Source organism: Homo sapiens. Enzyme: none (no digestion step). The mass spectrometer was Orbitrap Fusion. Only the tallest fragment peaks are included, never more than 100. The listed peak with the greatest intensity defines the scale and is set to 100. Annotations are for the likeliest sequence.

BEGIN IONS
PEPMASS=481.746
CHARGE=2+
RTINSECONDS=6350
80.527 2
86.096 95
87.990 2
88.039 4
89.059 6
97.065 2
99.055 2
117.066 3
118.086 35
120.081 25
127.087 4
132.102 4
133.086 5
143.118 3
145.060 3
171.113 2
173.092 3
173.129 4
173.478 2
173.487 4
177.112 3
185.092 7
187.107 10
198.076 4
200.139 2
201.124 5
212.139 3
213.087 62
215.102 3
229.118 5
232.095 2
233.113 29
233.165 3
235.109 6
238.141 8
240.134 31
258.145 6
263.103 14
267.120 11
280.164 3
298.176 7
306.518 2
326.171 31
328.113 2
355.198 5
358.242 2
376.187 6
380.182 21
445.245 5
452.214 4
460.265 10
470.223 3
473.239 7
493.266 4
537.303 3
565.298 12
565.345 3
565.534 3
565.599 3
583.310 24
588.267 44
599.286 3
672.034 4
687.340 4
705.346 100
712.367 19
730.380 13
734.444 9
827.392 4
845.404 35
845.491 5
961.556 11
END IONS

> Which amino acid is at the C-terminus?
Valine (V)

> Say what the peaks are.
y1 (118.086); y2 (233.113); y3 (380.182); y4 (493.266); y6 (705.346); b2 (145.060); b3 (258.145); b4 (355.198); b5 (470.223); b6 (583.310); b7 (730.380); b8 (845.404); y2-H2O (215.102); y6-H2O (687.340); b3-H2O (240.134); b5-H2O (452.214); b6-H2O (565.298); b7-H2O (712.367); b8-H2O (827.392); a2 (117.066); int. SI-CO (173.129); int. PD-CO (185.092); int. SI (201.124); int. PD (213.087); int. DI (229.118); int. FD-CO (235.109); int. FD (263.103); int. SIP-H2O (280.164); int. SIP (298.176); int. IPD (326.171); int. DIF (376.187); int. PDIF (473.239); int. PDIFD (588.267); Imm-L/I (86.096); Imm-D (88.039); Imm-F (120.081)

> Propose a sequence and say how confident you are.
GSIPDIFDV
Match confidence: very strong